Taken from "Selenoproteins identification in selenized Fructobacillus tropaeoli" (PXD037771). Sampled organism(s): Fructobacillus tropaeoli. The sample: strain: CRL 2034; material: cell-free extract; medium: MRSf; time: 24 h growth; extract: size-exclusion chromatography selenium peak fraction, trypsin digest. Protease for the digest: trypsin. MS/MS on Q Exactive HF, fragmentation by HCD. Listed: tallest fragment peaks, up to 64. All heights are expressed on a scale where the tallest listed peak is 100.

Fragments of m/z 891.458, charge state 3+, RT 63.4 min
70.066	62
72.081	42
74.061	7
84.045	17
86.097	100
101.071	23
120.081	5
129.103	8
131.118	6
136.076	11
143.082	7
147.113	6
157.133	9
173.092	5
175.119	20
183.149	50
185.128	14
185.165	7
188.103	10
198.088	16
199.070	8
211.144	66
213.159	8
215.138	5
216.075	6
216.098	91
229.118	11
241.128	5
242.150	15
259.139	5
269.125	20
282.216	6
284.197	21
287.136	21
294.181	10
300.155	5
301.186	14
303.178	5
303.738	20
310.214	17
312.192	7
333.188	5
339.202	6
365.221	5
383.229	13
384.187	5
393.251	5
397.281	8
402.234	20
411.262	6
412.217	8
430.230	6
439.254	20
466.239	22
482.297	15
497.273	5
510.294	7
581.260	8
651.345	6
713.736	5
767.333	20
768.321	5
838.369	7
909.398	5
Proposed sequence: NTAPITAVGSTALQPLVEAAGEDYQR - very likely
Calculated monoisotopic mass: 2671.3453 Da; Bonds covered: 11 of 25; Specificity: one end was not made by the enzyme
Annotated peaks: immonium P (70.066) | immonium V (72.081) | immonium T (74.061) | immonium E-18 (84.045) | immonium L/I (86.097) | immonium Q (101.071) | immonium Y (136.076) | internal AA (143.082) | internal AL-28 (157.133) | internal TA (173.092) | y1 (175.119) | internal PI-28 (183.149) | internal AL (185.128) | internal LV-28 (185.165) | a2 (188.103) | b2-18 (198.088) | b2-17 (199.070) | internal PI (211.144) | internal LV (213.159) | internal IT (215.138) | b2 (216.098) | internal VE (229.118) | internal LQ (242.150) | a3 (259.139) | b3-18 (269.125) | b3 (287.136) | internal PIT-18 (294.181) | internal VEA (300.155) | y2 (303.178) | internal PLV (310.214) | internal PIT (312.192) | internal LQP (339.202) | internal TAPI (383.229) | b4 (384.187) | internal PLVE (439.254) | y3 (466.239) | internal PITAV (482.297) | b5 (497.273) | internal PLVEA (510.294) | y4 (581.260) | b7-18 (651.345) | y6 (767.333) | y7 (838.369) | y8 (909.398)